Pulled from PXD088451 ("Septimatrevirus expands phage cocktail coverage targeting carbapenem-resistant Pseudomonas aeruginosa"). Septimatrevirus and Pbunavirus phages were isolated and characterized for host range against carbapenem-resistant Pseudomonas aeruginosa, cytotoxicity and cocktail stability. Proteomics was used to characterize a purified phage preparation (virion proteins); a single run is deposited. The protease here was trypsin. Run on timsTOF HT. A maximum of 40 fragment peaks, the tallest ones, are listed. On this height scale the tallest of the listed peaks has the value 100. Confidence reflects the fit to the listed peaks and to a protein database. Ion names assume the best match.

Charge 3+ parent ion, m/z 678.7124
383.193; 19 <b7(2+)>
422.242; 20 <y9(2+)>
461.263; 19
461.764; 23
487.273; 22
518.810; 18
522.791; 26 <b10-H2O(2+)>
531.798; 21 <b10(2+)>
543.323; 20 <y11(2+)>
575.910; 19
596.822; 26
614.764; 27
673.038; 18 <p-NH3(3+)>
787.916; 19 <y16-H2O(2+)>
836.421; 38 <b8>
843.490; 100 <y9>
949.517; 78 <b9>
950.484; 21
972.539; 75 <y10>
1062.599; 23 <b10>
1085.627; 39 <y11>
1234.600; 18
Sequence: VTLQHGEALLEDGGAGLILK (highly likely)
Precursor error: -0.2 ppm
Intensity explained: 72%
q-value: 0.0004